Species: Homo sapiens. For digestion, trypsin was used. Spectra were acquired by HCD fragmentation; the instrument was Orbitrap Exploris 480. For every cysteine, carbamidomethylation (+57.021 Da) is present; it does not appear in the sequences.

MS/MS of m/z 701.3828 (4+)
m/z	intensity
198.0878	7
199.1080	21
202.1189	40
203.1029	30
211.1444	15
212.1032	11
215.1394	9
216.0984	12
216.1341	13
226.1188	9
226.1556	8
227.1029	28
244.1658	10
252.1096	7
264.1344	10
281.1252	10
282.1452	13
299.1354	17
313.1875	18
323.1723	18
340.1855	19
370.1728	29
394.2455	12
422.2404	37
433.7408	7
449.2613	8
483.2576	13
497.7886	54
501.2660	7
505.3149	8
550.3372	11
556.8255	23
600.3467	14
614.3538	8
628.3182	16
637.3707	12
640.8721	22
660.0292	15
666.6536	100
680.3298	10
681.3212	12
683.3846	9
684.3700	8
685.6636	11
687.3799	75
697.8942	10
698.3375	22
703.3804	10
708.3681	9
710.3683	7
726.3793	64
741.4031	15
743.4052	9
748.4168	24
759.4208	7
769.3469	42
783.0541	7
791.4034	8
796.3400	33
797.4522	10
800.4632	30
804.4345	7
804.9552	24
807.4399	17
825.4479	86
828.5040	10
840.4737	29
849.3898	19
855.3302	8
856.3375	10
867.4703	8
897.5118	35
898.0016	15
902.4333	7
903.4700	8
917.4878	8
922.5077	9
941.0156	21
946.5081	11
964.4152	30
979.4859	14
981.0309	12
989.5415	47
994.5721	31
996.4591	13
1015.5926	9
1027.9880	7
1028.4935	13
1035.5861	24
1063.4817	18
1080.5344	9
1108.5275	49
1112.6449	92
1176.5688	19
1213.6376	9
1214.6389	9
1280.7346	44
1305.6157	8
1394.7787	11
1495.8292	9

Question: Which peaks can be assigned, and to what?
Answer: 1112.64 is y_10; 825.45 is b_9; 687.38 is y_6; 726.38 is b_8; 989.54 is y_19^2+; 1280.73 is y_12; 422.24 is internal PPGAV; 800.46 is y_7; 370.17 is internal PSNA; 840.47 is y_16^2+; 804.96 is y_15^2+; 748.42 is y_14^2+; 556.83 is y_10^2+; 640.87 is y_12^2+; 941.02 is y_18^2+; 313.19 is internal SKP; 323.17 is internal PPGA; 299.14 is internal PSN; 807.44 is b_9-H2O; 660.03 is y_19^3+; 483.26 is b_5-H2O; 981.03 is y_19-NH3^2+; 1394.78 is y_13; 797.45 is a_9; 697.89 is y_13^2+; 281.13 is internal PSN-H2O; 226.12 is internal PGA; 1495.83 is y_14; 708.37 is b_8-H2O; 1015.59 is y_9; 922.51 is b_10; 501.27 is b_5

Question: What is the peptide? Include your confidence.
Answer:
#1 TSSKPPGAVPSNALTNPAPSKLPINSTR - 0.99

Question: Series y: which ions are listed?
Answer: y6, y7, y9, y10, y12, y13, y14, y15, y16, y18 and y19.

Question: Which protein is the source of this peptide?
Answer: Mitochondrial antiviral-signaling protein (MAVS, Q7Z434), residues 328 to 355.

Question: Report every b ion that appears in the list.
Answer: b5, b8, b9 and b10.